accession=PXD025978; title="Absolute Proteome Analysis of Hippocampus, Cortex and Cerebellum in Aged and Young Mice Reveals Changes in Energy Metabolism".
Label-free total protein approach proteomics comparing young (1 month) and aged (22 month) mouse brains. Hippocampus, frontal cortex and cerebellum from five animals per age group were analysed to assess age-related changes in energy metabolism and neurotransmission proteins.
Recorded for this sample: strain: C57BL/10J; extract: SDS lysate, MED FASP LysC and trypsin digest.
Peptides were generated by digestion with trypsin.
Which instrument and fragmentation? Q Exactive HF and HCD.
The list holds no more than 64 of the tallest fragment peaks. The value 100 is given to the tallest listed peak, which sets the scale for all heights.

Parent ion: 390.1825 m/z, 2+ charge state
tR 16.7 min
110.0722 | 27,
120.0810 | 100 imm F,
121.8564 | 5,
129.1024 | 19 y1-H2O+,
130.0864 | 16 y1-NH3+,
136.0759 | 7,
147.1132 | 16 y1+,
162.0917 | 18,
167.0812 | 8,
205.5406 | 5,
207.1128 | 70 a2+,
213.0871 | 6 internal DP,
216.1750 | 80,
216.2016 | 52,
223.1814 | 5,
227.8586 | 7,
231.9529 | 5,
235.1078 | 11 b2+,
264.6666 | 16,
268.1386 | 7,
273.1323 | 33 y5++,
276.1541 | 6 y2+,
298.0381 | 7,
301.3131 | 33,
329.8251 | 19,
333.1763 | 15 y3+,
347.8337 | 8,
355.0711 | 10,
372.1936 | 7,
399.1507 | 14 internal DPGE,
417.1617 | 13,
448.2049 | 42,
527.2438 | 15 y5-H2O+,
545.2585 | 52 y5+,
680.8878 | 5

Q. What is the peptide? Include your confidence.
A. SFDPGEK (85%); alternatively SFPDGEK (5%)
The peaks leave doubt about the order of one residue pair.

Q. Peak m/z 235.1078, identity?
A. It is b2+ at m/z 235.1078: the first 2 residues (SF), charge 1+.

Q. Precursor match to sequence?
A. The computed m/z is 390.1821; the error is therefore +0.9 ppm.